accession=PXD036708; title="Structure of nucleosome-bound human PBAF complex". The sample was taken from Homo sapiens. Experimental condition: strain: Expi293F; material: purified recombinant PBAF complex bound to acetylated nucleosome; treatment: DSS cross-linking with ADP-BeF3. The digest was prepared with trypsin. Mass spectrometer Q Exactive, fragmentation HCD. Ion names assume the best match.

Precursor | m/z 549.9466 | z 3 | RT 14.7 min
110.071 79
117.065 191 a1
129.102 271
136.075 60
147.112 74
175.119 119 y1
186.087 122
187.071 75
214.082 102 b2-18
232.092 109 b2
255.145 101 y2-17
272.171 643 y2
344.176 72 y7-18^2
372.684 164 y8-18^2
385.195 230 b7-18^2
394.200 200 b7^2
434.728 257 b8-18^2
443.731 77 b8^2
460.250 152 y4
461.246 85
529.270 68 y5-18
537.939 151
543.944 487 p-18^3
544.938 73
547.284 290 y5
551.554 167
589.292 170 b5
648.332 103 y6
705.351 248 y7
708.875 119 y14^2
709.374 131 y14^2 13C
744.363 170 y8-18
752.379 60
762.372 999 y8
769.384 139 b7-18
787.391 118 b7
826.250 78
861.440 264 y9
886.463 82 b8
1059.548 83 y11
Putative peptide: [+57.0215]-SSTKQPTVGGTSSTPR
Confidence: more likely than not, 70%
Measured neutral mass: 1646.818 Da